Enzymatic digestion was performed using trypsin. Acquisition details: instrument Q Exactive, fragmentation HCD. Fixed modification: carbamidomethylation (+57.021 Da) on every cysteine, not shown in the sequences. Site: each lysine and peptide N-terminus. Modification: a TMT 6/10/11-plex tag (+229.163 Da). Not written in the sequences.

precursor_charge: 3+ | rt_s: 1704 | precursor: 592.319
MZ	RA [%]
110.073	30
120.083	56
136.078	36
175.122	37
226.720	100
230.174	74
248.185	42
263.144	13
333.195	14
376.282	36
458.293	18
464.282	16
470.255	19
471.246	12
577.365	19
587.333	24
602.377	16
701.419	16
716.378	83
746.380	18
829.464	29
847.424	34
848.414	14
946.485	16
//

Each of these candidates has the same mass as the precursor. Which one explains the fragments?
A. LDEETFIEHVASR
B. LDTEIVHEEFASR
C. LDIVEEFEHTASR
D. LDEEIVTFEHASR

Final answer: D, LDEEIVTFEHASR. The matched b and y ions number 5 for A, 3 for B, 4 for C and 10 for D.

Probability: 0.99
Identified fragments:
110.073 → imm(H)
120.083 → imm(F)
175.122 → y1
230.174 → whole tag
333.195 → y3
458.293 → b2
470.255 → y4
471.246 → internal EEIV
587.333 → b3
716.378 → b4
746.380 → y6
829.464 → b5
847.424 → y7
848.414 → y7 M+1
946.485 → y8